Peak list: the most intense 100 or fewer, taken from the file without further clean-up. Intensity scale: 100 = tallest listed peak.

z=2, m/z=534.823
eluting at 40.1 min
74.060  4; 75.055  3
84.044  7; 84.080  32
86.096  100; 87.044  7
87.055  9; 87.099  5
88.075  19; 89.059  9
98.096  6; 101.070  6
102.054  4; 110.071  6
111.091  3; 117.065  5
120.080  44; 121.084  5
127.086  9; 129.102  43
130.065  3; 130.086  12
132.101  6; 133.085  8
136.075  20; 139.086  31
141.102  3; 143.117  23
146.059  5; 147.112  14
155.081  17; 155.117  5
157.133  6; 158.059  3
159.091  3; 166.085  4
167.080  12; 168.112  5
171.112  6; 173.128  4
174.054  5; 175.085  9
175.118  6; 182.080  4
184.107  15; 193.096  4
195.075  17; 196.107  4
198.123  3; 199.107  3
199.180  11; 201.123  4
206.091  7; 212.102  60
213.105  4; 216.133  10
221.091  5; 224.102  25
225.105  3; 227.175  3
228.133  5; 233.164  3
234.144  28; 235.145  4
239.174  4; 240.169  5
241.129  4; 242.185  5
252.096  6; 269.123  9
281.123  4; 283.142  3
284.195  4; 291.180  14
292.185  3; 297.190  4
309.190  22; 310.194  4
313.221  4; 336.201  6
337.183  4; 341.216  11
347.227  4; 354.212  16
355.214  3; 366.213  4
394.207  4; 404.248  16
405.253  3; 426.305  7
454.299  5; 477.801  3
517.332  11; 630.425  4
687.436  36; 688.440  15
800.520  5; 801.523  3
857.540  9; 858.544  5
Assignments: immonium L/I (86.096) | b2 (212.102) | y1-H2O (129.102) | y7 (687.436) | immonium K-NH3 (84.080) | y2 (234.144) | y4 (404.248) | a2 (184.107) | y7+i (688.440) | y1 (147.112) | y1-NH3 (130.086) | int(GIGL) (341.216) | y5 (517.332) | y2-H2O (216.133) | a1 (87.055) | y9 (857.540) | b3 (269.123) | y8 (800.520) | immonium L/I+i (87.099) | int(GIG) (228.133) | y9+i (858.544) | y2+i (235.145) | a3 (241.129) | b2+i (213.105) | int(IGL) (284.195) | y3 (347.227) | y8+i (801.523) | y10^2 (477.801) | y4+i (405.253)
Candidates:
* [Carbamidomethyl]-GPGIGLLGISK | leaning, 75%
* something else | doubtful, 25%
Neutral mass: 1067.631 Da

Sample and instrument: Sample details: genotype: wild type. The digest was prepared with trypsin. Frag. method: HCD.